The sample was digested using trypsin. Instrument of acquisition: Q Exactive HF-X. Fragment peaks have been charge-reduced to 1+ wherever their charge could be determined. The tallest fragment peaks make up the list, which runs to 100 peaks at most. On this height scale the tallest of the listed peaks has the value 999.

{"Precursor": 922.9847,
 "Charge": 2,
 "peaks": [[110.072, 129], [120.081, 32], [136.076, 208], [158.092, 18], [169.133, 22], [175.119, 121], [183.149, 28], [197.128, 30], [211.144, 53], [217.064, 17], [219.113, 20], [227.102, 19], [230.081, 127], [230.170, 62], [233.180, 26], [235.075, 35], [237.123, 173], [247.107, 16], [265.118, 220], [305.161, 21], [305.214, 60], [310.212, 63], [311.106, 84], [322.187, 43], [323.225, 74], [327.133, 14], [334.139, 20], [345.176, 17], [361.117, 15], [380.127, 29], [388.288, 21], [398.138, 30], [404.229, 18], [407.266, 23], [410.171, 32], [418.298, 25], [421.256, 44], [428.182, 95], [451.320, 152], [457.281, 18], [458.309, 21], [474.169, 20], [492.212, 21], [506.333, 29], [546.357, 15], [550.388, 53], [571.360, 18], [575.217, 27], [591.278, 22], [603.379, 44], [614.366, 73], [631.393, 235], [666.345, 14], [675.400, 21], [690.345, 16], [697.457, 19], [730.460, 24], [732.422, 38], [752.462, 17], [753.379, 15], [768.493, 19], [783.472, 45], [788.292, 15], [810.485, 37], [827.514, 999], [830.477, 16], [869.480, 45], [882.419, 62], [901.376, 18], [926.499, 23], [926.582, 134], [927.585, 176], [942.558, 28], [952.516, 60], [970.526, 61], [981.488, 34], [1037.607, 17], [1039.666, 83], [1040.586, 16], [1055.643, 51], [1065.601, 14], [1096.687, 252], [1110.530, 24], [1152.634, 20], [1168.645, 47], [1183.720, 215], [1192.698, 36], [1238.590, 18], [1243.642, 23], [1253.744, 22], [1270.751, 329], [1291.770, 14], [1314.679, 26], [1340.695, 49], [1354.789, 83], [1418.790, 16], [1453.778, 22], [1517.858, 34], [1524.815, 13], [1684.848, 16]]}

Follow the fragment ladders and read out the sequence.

The 2+ precursor ion, m/z 922.9847, has neutral mass 1843.955 Da.

The y ladder begins at 19.018 (water plus a proton) and is read from the C-terminus:
y1 175.119: +156.101 = R
y2 322.187: +147.068 = F
y3 421.256: +99.069 = V
y5 631.393: +210.137 = possibly L/I + P (order not shown)
y6 730.460: +99.067 = V
y7 827.514: +97.054 = P
y8 926.582: +99.068 = V
y9 1039.666: +113.084 = L/I
y10 1096.687: +57.021 = G
y11 1183.720: +87.033 = S
y12 1270.751: +87.031 = S
From the last y ion to the whole peptide (MH+): 574.21 = a gap of unknown composition

Start at 1.007 (a proton) and follow the b series from the N-terminus:
b2 265.118: +264.111 = possibly T + Y (order not shown)
b3 428.182: +163.064 = Y
b4 575.217: +147.035 = M(+15.99)

Together the steps give [gap 264.111]YM[Oxidation]SSGLVPV[gap 210.137]VFR, with each open stretch written as its mass. Mass does not tell L from I, so L stands for either.

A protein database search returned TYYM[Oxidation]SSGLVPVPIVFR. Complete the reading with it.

264.111 = TY (calculated 264.111)
210.137 = PI (calculated 210.137)
The peptide's calculated mass is 1843.954 Da.

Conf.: high
Annotated peaks:
ion	m/z
imm(F)	120.08
imm(Y)	136.08
y1-NH3+	158.09
VP-CO internal	169.13
y1+	175.12
PI-CO internal	183.15
VP internal	197.13
PI internal	211.14
M[Oxidation]S-H2O internal	217.06
M[Oxidation]S internal	235.08
a2+	237.12
b2-H2O+	247.11
b2+	265.12
y2-NH3+	305.16
LVP internal	310.21
YM[Oxidation] internal	311.11
y2+	322.19
YY internal	327.13
SSGL internal	345.18
YM[Oxidation]S-H2O internal	380.13
YM[Oxidation]S internal	398.14
y3-NH3+	404.23
PVPI internal	407.27
b3-H2O+	410.17
y3+	421.26
b3+	428.18
PIVF internal	457.28
YYM[Oxidation] internal	474.17
PVPIV internal	506.33
b4+	575.22
y5-NH3+	614.37
y5+	631.39
y6+	730.46
b7-H2O+	788.29
y7-NH3+	810.49
y7+	827.51
b8-H2O+	901.38
y8+	926.58
y9+	1039.67
y10+	1096.69
y11+	1183.72
y12+	1270.75